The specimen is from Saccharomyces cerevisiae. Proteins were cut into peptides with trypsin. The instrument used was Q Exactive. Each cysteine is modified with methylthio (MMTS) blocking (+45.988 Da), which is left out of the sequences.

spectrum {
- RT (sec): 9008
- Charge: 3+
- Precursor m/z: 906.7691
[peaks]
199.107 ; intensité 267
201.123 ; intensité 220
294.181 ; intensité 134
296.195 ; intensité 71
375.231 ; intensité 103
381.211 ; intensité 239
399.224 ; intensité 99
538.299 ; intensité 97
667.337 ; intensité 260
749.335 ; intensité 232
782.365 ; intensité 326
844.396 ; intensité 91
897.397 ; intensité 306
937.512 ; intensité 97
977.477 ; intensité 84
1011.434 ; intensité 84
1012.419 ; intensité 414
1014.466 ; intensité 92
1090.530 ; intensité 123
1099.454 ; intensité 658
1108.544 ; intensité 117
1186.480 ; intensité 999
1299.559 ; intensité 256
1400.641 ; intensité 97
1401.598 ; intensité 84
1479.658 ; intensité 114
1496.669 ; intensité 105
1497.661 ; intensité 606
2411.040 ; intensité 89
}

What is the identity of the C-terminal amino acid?
It is arginine (R).

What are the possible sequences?
ISISTSGESVFLPTISSN(+0.98)DDEYLSR (prob. 0.98)

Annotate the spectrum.
- 1186.48: y(10)
- 1099.45: y(9)
- 1497.66: y(13)
- 1012.42: y(8)
- 782.37: y(6)
- 897.40: y(7)
- 199.11: int. PT
- 667.34: y(5)
- 1299.56: y(11)
- 749.34: y(13) 2+
- 201.12: b(2)
- 1090.53: b(11)-H2O
- 1108.54: b(11)
- 1479.66: y(13)-H2O
- 375.23: y(3)
- 399.22: int. PTIS
- 538.30: y(4)
- 844.40: b(9)-H2O
- 296.20: b(3)-H2O

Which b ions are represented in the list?
b2 and b11.

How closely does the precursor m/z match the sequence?
m/z calculated: 906.7713. Resulting error: -2.4 ppm.

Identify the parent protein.
Protein ECM21 (ECM21, P38167), residues 220 to 244.

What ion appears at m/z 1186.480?
m/z 1186.480 = y(10); the last 10 residues (SSNDDEYLSR), charge 1+.